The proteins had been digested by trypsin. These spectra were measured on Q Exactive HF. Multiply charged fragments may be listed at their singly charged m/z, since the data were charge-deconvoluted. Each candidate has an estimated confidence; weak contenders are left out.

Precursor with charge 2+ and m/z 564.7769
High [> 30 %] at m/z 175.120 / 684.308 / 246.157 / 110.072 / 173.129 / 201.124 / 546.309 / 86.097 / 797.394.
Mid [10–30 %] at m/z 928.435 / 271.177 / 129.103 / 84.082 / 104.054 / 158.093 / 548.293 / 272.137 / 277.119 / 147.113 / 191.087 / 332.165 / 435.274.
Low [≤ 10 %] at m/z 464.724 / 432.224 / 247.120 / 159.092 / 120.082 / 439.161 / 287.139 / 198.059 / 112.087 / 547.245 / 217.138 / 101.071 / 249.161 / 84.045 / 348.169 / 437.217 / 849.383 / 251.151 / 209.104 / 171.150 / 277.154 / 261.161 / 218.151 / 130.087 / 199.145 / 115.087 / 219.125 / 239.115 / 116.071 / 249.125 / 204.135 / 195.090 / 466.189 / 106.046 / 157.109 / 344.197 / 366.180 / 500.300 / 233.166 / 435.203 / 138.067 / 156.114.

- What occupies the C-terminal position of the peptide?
  R, arginine.

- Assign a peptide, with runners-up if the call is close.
  TVMLHDADAR (prob. 99%)

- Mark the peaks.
  86.097	imm(L/I)
104.054	imm(M)
110.072	imm(H)
112.087	imm(R-NH3)
157.109	y1-H2O
158.093	y1-NH3
173.129	a2
175.120	y1
201.124	b2
246.157	y2
251.151	internal LH
332.165	b3
366.180	internal LHD
432.224	y4
437.217	internal LHDA
439.161	internal HDAD
464.724	y8 2+
547.245	y5
684.308	y6
797.394	y7
928.435	y8

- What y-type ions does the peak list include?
  y1, y2, y4, y5, y6, y7 and y8.